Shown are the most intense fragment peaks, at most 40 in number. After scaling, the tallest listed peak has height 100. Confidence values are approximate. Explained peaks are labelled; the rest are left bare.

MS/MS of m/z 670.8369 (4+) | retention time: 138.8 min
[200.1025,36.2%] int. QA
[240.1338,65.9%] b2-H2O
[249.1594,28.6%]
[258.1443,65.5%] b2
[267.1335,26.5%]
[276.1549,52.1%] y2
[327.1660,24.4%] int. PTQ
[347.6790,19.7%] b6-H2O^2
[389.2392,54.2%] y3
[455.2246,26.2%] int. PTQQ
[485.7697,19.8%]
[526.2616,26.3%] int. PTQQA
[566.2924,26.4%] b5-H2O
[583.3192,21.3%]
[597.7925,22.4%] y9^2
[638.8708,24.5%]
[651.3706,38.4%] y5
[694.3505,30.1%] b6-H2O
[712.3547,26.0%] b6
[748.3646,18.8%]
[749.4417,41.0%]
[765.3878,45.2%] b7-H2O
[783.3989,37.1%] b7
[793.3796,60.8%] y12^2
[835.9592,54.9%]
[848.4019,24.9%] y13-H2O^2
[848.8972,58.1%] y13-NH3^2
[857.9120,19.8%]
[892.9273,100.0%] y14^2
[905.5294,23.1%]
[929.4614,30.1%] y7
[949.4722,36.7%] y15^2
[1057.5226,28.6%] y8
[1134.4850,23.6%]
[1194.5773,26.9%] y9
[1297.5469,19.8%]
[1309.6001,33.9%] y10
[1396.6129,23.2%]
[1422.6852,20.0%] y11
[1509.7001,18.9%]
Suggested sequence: EKPTQQALAQYLDHQYDYVLEK, probability 99%
Modifications: none | Molecular formula: C121H182N30O39 | Precursor mass error: +0.2 ppm | Protein's organism: Chlorobaculum tepidum | Order not shown by the fragments: E1-K2, P3-Q6, A9-Q10, Y16-D17, Y18-V19, E21-K22

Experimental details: Sample origin: Chlorobaculum tepidum TLS. Conditions of this sample: material: whole cell lysate; time: 40 hours post incubation. Peptides were produced with trypsin as the protease. Which fragmentation method? HCD.